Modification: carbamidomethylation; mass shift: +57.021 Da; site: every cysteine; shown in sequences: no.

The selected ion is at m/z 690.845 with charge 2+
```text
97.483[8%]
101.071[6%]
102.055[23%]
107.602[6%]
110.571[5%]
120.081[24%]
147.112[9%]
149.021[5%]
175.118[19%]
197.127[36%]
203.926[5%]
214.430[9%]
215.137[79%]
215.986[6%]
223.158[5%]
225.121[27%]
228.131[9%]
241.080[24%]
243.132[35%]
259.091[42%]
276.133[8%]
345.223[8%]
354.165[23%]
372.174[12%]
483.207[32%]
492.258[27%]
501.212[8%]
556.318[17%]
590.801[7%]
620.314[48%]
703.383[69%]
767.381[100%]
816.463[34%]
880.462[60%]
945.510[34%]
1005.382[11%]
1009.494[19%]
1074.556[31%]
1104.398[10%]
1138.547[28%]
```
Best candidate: ELEELFQM(+15.99)GLR
Estimated confidence: 0.99
Modified residues: oxidation on M8; Chemical formula: C60H97N15O20S; Monoisotopic mass: 1379.6755 Da; Share of listed intensity explained: 86%; Backbone bonds with an ion: 8 of 10; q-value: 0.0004; Observed mass: 1379.675 Da; Order not fixed by the main ion series: E1-L2, G9-L10
Marked peaks:
mz,ion
175.118,y1
345.223,y3
492.258,y4
620.314,y5
767.381,y6
880.462,y7
1009.494,y8
1138.547,y9
243.132,b2
372.174,b3
501.212,b4
556.318,y5-CH4SO
703.383,y6-CH4SO
816.463,y7-CH4SO
945.510,y8-CH4SO
1074.556,y9-CH4SO
225.121,b2-H2O
354.165,b3-H2O
483.207,b4-H2O
102.055,a1
215.137,a2
241.080,internal-EE-H2O
259.091,internal-EE
276.133,internal-FQ
101.071,imm Q
120.081,imm F

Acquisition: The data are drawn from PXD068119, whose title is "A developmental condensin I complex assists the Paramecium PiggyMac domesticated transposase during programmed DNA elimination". Species sampled: Paramecium tetraurelia. The proteins had been digested by trypsin. Data acquired on timsTOF Pro 2.